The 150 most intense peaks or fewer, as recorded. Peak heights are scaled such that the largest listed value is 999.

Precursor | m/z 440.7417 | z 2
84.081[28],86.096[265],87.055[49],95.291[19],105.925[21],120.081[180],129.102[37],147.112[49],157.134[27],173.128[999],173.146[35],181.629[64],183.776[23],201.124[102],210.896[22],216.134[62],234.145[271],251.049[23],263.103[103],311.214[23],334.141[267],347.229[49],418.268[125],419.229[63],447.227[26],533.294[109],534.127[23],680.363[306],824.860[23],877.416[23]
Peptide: SLFDAISK - 0.85; SIFDALSK - 0.10
Mods: none | Monoisotopic mass: 879.4702 Da | Explained intensity: 87% | Neutral mass: 879.469 Da | Order not shown by the fragments: S1-L2
Peaks accounted for for the leading candidate:
m/z 173.13: a2
m/z 680.36: y6
m/z 234.15: y2
m/z 334.14: internal FDA
m/z 86.10: immonium L/I
m/z 120.08: immonium F
m/z 418.27: y4
m/z 533.29: y5
m/z 263.10: internal FD
m/z 201.12: b2
m/z 216.13: y2-18
m/z 347.23: y3
m/z 147.11: y1
m/z 129.10: y1-18
m/z 84.08: immonium K-17
m/z 447.23: internal LFDA

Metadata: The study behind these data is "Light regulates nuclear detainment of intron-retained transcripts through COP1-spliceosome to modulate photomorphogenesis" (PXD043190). In terms of species, the sample is from Arabidopsis thaliana. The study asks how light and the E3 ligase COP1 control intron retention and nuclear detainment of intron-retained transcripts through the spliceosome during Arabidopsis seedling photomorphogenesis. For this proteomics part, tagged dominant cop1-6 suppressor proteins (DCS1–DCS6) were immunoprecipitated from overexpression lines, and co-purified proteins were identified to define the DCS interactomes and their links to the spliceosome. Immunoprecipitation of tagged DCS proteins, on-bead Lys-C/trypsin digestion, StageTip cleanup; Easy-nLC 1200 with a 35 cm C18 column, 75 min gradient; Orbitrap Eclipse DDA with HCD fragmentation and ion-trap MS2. Recorded for this sample: genotype: DCS1 overexpression (YFP tag); treatment: immunoprecipitation bait DCS1 (YFP tag). The protease here was trypsin. Frag. method: HCD.